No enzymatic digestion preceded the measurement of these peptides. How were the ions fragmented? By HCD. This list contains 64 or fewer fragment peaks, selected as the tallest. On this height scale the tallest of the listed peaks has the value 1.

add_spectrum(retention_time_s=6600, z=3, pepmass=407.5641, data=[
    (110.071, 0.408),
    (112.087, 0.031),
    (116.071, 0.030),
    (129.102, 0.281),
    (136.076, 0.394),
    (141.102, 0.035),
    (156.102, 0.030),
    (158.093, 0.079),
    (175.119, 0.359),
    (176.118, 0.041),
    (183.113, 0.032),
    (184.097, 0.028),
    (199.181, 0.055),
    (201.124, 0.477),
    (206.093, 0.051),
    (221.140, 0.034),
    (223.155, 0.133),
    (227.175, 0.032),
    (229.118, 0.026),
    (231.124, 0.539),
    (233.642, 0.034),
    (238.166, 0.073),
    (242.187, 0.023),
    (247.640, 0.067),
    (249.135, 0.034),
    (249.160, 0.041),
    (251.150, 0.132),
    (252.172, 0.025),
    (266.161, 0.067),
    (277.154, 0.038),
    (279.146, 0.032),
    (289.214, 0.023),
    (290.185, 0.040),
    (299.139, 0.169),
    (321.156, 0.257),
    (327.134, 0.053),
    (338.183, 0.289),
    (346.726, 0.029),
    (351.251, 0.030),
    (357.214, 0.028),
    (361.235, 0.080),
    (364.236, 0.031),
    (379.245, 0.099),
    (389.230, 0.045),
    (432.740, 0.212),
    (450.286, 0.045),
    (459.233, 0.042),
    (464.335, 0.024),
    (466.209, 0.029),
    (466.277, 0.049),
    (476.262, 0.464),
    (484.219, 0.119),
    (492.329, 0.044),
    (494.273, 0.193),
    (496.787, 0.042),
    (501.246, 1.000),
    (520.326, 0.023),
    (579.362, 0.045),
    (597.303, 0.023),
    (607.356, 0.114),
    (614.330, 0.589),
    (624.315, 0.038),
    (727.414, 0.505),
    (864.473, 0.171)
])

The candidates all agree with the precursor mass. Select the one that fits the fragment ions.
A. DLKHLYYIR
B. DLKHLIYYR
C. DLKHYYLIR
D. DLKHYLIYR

B (DLKHLIYYR). Match counts for b and y ions: 11 for A, 13 for B, 9 for C and 10 for D.

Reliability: secure
Peak labels:
175.119	y1 +R
338.183	y2 +Y
501.246	y3 +Y
614.330	y4 +I
727.414	y5 +L
864.473	y6 +H
432.740	y6++
496.787	y7++ +K
229.118	b2 +DL
357.214	b3 +K
494.273	b4 +H
247.640	b4++
607.356	b5 +L
158.093	y1-NH3
321.156	y2-NH3
484.219	y3-NH3
597.303	y4-NH3
476.262	b4-H2O
201.124	a2
466.277	a4
579.362	a5
199.181	int LI-CO
223.155	int HL-CO
227.175	int LI
238.166	int KH-CO
242.187	int LK
249.160	int IY-CO
251.150	int HL
266.161	int KH
277.154	int IY
299.139	int YY-CO
327.134	int YY
364.236	int HLI
379.245	int LKH
492.329	int LKHL
110.071	imm H
112.087	imm R-NH3
136.076	imm Y